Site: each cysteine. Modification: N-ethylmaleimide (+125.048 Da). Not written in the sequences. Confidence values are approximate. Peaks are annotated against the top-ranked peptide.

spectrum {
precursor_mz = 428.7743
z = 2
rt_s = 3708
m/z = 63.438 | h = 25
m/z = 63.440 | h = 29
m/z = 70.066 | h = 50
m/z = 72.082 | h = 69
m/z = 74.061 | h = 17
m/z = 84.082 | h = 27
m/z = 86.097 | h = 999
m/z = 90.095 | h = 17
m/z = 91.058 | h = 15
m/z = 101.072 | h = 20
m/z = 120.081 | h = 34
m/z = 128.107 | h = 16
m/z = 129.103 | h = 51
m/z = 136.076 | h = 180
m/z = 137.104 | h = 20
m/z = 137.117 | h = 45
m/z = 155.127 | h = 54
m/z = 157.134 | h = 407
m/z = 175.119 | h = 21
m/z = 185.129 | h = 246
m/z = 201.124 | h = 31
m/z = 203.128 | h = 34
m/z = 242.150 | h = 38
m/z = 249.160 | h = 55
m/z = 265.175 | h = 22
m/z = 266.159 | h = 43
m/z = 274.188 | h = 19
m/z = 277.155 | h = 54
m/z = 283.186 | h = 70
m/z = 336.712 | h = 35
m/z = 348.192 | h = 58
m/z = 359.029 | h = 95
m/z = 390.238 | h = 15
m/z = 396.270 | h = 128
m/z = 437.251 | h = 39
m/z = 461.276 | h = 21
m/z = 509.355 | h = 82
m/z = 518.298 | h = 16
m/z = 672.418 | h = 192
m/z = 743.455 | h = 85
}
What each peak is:
- y1, 155.127
- y2, 283.186
- y3, 396.270
- y4, 509.355
- y5, 672.418
- y5^2, 336.712
- y6, 743.455
- b2, 185.129
- b3, 348.192
- b4, 461.276
- y1-18, 137.117
- y2-18, 265.175
- y2-17, 266.159
- a2, 157.134
- internal LQ, 242.150
- internal YI-28, 249.160
- internal YI, 277.155
- internal YIL, 390.238
- internal YILQ, 518.298
- imm(L/I), 86.097
- imm(Q), 101.072
- imm(Y), 136.076
Candidate: LAYILQK(+8) (99%)
Modified residues: a heavy SILAC label on K7
Formula: C35[13C]6H69N7[15N]2O10
Mass error: +3.6 ppm
Precursor neutral mass: 855.534 Da
Order not fixed by the main ion series: none

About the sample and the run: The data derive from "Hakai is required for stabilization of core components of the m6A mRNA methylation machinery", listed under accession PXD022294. The sample under study is from Drosophila melanogaster. The sample: strain: S2R+; material: cells; silac mix: Hakai knockdown (heavy) vs lacZ control knockdown (light), forward. Proteins were cut into peptides with trypsin. These are HCD spectra acquired on Q Exactive Plus.